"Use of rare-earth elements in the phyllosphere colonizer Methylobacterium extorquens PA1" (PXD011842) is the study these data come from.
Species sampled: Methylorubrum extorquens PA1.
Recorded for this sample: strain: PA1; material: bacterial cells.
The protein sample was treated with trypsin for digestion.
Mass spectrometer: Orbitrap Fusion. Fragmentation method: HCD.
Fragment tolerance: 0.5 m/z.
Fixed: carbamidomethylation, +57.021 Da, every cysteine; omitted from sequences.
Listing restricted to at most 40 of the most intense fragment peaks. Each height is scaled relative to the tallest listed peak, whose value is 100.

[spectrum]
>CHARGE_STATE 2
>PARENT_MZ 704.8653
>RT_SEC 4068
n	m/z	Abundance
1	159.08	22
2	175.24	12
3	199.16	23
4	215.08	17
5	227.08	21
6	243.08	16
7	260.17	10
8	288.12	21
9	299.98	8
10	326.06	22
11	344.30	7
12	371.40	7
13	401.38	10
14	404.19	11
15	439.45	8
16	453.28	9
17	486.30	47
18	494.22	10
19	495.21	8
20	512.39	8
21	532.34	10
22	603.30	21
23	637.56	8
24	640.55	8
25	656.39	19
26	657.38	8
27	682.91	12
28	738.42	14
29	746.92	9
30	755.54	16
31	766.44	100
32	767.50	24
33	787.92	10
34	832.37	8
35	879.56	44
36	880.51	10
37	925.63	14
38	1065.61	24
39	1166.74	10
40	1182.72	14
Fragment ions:
766.44,y7
879.56,y8
1065.61,y9
767.50,y7 13C
326.06,b3-H2O
159.08,W immonium
603.30,y6
215.08,a2
243.08,b2
175.24,y1
404.19,y4
880.51,y8 13C
532.34,y5
1166.74,y10
512.39,b4-H2O
640.55,y11++
344.30,b3
Hits:
* ELTWLYAQTGAR, 0.99
Mass error: +1.0 ppm | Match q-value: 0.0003 | Stretches of unproven order: T9-A11